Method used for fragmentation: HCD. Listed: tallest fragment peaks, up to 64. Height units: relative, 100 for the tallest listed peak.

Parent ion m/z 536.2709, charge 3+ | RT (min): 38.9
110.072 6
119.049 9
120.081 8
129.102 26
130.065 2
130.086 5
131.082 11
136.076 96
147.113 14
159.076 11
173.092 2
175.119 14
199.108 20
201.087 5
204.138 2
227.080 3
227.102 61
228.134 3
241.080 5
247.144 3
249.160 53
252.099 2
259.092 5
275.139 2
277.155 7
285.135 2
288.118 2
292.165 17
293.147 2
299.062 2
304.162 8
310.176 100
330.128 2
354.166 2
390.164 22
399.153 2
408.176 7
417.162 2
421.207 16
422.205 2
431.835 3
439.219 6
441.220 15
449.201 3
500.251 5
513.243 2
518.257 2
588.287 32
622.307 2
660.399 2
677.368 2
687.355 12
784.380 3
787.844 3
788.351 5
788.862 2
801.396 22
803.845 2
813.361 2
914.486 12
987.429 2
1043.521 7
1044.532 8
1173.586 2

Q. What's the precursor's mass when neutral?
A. With 1.00728 as the proton mass, (m/z − 1.00728) × 3 = 1605.791 Da.

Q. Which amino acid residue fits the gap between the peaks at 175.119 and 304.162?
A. The residue mass of glutamate (E) is 129.043, which matches the gap of 129.043.

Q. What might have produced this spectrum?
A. YLSAEELNVFHER
Assignment confidence: 0.90

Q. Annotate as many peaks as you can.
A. 175.119 [y(1)], 304.162 [y(2)], 441.220 [y(3)], 588.287 [y(4)], 687.355 [y(5)], 801.396 [y(6)], 914.486 [y(7)], 1043.521 [y(8)], 622.307 [y(10)^2+], 277.155 [b(2)], 784.380 [y(6)-NH3], 249.160 [a(2)], 131.082 [int SA-CO], 159.076 [int SA], 173.092 [int AE-CO], 201.087 [int AE], 228.134 [int LN], 241.080 [int EE-H2O], 247.144 [int VF], 259.092 [int EE], 285.135 [int FH], 288.118 [int SAE], 330.128 [int AEE], 417.162 [int SAEE], 513.243 [int VFHE], 110.072 [Imm-H], 120.081 [Imm-F], 136.076 [Imm-Y], 1044.532 [y(8) M+1]

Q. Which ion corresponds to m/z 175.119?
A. For m/z 175.119, the assignment is y(1): the last residue (R), charge 1+.